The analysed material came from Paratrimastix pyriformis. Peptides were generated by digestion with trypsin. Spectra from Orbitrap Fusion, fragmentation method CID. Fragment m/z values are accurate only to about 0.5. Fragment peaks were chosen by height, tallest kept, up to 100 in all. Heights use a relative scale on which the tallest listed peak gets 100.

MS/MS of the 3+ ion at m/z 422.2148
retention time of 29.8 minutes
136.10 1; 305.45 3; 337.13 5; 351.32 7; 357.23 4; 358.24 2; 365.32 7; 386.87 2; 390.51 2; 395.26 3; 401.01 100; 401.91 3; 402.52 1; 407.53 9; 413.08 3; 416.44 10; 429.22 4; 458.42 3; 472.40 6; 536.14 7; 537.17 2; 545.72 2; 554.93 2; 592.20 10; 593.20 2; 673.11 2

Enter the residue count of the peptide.
The peptide is 8 residues long.

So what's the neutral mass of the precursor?
Evaluating 3 × (m/z − 1.00728) gives 1263.623 Da.

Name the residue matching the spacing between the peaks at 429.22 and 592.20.
A difference of 162.98 is observed; it matches tyrosine (Y), residue mass 163.06.

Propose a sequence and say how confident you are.
1) (+229.16)-QAYHDVM(+15.99)R	confident, 99%

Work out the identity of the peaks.
  337.13 y5++
  365.32 b4++
  401.01 a2
  416.44 parent-H2O+++
  429.22 b2
  472.40 b6++
  536.14 y4
  537.17 y4 M+1
  592.20 b3
  593.20 b3 M+1

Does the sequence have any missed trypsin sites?
It has none.